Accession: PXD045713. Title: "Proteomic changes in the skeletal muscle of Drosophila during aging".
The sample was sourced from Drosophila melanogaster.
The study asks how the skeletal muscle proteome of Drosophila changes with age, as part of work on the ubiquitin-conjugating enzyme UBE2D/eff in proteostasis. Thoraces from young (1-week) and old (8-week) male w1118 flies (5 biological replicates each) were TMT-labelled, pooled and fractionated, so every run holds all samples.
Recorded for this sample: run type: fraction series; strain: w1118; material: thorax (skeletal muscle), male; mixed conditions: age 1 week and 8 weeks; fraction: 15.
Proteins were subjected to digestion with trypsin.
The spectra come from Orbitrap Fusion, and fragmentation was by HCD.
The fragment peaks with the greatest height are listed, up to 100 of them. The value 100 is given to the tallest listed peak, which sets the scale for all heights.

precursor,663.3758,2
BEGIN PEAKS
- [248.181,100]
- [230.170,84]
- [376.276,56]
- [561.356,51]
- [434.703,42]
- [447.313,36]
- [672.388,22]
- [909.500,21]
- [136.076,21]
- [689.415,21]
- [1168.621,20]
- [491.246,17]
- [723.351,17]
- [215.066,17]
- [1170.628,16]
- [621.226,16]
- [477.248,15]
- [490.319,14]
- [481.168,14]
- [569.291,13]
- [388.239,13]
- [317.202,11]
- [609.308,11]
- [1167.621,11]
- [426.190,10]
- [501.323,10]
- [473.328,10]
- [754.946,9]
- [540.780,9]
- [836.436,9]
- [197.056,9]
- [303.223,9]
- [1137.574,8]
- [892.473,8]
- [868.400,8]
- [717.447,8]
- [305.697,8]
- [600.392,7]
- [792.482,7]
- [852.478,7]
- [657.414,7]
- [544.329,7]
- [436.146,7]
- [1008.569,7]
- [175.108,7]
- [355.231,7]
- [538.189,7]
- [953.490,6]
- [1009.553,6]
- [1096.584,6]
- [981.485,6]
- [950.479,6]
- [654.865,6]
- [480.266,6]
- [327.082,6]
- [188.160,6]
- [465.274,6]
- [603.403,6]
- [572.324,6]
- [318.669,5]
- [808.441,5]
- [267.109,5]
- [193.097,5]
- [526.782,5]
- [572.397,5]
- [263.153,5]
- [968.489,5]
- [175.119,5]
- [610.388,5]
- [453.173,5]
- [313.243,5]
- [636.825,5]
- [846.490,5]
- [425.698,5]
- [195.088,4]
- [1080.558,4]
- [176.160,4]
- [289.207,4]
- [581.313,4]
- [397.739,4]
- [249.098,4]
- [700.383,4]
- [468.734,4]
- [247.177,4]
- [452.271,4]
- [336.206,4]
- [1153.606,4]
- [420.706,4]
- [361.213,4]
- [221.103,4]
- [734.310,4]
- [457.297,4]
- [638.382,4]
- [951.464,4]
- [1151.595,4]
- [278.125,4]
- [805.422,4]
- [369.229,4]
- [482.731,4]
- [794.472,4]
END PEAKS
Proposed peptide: (+229.16)-SYENINK(+229.16)
ID confidence: 0.99
Calculated mass: 1324.7393 Da; Mass error: -1.7 ppm; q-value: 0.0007; Observed mass: 1324.737 Da
Fragment ions: 136.076 (imm. Y) | 230.170 (tag ion) | 289.207 (a1) | 317.202 (b1) | 376.276 (y1) | 452.271 (a2) | 480.266 (b2) | 490.319 (y2) | 581.313 (a3) | 603.403 (y3) | 609.308 (b3) | 654.865 (parent-NH3++) | 717.447 (y4) | 723.351 (b4) | 808.441 (a5) | 836.436 (b5) | 846.490 (y5) | 950.479 (b6) | 1009.553 (y6)